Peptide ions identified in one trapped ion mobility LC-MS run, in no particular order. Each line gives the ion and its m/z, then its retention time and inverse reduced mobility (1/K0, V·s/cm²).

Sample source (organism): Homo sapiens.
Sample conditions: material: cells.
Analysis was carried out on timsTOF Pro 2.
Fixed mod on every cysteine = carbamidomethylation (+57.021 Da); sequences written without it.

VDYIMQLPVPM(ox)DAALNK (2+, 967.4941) RT 97.3 min; 1/K0 = 1.136
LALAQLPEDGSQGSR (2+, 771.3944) RT 66.1 min; 1/K0 = 1.000
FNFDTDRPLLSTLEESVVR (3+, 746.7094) RT 103.5 min; 1/K0 = 0.893
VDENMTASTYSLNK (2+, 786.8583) RT 56.7 min; 1/K0 = 0.995
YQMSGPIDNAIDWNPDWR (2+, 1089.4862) RT 99.9 min; 1/K0 = 1.186
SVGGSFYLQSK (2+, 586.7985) RT 56.0 min; 1/K0 = 0.887
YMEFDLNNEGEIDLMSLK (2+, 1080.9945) RT 106.0 min; 1/K0 = 1.200
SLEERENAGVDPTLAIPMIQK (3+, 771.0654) RT 88.1 min; 1/K0 = 0.892
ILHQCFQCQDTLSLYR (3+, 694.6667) RT 84.6 min; 1/K0 = 0.892
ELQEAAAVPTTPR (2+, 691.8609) RT 53.6 min; 1/K0 = 0.973
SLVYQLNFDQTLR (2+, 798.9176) RT 93.1 min; 1/K0 = 1.036
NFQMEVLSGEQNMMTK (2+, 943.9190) RT 89.0 min; 1/K0 = 1.112
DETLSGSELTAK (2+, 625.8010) RT 51.3 min; 1/K0 = 0.900
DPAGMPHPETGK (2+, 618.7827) RT 37.1 min; 1/K0 = 0.883
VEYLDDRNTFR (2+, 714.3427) RT 54.6 min; 1/K0 = 0.981
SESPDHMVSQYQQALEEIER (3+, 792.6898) RT 94.4 min; 1/K0 = 0.914
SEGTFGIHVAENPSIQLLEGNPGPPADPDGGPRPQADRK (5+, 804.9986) RT 87.7 min; 1/K0 = 0.953
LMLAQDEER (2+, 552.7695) RT 45.8 min; 1/K0 = 0.885
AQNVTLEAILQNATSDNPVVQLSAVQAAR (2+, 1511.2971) RT 112.0 min; 1/K0 = 1.446
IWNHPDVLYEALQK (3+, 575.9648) RT 85.1 min; 1/K0 = 0.787
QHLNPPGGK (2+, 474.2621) RT 11.6 min; 1/K0 = 0.803
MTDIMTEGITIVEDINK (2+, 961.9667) RT 110.2 min; 1/K0 = 1.120
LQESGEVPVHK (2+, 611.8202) RT 33.8 min; 1/K0 = 0.916
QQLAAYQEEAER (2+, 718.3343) RT 46.2 min; 1/K0 = 0.969
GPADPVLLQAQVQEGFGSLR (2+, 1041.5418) RT 98.1 min; 1/K0 = 1.172
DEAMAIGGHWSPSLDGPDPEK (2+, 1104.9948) RT 82.7 min; 1/K0 = 1.215
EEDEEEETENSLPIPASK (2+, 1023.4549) RT 68.8 min; 1/K0 = 1.147
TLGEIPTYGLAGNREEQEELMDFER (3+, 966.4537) RT 96.7 min; 1/K0 = 1.017
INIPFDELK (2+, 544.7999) RT 86.9 min; 1/K0 = 0.882
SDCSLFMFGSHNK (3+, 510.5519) RT 68.5 min; 1/K0 = 0.804
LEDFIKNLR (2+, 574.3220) RT 72.2 min; 1/K0 = 0.870
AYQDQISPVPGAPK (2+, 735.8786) RT 57.9 min; 1/K0 = 0.988
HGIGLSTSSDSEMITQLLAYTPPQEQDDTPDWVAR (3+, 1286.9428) RT 107.9 min; 1/K0 = 1.142
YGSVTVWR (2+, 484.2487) RT 56.2 min; 1/K0 = 0.800
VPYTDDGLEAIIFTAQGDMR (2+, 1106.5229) RT 108.3 min; 1/K0 = 1.232
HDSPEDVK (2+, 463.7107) RT 11.3 min; 1/K0 = 0.820
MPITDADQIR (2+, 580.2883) RT 55.9 min; 1/K0 = 0.874
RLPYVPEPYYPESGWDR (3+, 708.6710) RT 88.9 min; 1/K0 = 0.881
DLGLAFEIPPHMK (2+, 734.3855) RT 91.7 min; 1/K0 = 1.047
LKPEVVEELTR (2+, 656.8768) RT 61.0 min; 1/K0 = 0.936
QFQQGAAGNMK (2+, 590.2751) RT 17.2 min; 1/K0 = 0.874
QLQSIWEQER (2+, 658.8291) RT 64.1 min; 1/K0 = 0.921
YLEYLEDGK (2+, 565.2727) RT 63.6 min; 1/K0 = 0.872
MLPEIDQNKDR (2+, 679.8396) RT 78.9 min; 1/K0 = 0.976
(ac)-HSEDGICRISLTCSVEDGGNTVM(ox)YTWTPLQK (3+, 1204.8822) RT 78.0 min; 1/K0 = 1.211
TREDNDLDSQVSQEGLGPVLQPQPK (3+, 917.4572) RT 77.0 min; 1/K0 = 0.956
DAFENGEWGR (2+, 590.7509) RT 59.6 min; 1/K0 = 0.895
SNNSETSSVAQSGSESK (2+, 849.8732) RT 12.7 min; 1/K0 = 1.002
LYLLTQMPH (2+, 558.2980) RT 85.5 min; 1/K0 = 0.890
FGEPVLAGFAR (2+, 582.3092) RT 84.2 min; 1/K0 = 0.844
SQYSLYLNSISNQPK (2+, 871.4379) RT 76.3 min; 1/K0 = 1.108